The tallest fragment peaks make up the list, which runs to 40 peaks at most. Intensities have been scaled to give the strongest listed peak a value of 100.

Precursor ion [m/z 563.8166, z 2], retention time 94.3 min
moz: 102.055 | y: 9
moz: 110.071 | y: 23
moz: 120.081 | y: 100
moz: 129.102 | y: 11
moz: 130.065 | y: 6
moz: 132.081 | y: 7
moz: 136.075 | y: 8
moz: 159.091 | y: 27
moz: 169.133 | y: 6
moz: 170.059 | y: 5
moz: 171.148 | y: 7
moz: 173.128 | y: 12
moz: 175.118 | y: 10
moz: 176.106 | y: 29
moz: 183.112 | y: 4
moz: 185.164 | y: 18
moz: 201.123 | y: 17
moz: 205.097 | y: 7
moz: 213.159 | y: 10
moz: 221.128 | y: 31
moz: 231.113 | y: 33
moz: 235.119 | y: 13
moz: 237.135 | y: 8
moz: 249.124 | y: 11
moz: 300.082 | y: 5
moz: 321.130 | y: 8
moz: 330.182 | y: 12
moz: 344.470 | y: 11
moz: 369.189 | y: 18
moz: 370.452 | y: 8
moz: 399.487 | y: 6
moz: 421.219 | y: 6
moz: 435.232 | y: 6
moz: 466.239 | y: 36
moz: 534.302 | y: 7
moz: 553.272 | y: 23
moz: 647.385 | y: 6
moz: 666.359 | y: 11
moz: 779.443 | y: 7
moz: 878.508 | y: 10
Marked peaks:
m/z 110.07: imm. H
m/z 120.08: imm. F
m/z 173.13: int TV-CO
m/z 183.11: int TV-H2O
m/z 185.16: int VL-CO
m/z 201.12: int TV
m/z 213.16: int VL
m/z 221.13: a2
m/z 231.11: b2-H2O
m/z 235.12: int PH
m/z 237.14: int HV
m/z 249.12: b2
m/z 330.18: b3-H2O
m/z 369.19: y3
m/z 421.22: int SPHV
m/z 466.24: y4
m/z 553.27: y5
m/z 666.36: y6
m/z 779.44: y7
m/z 878.51: y8
First choice: FTVLISPHVN
Posterior probability: 0.99
Could also be: -
Mods: none
Calculated monoisotopic mass: 1125.6182 Da
Precursor error: +0.4 ppm
Explained intensity: 68%
Bonds covered: 6 of 9
Protein: Small ribosomal subunit protein uS10 (rpsJ, P0A7R7)
Specificity: one end was not made by the enzyme
Order not shown by the fragments: F1-T2, H8-N10

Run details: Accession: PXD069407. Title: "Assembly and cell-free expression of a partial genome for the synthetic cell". The sample: material: cell-free expression reaction (PURE system); time: 16 h at 37 °C; extract: tryptic digest. The sample was digested using trypsin. The mass spectrometer was Q Exactive.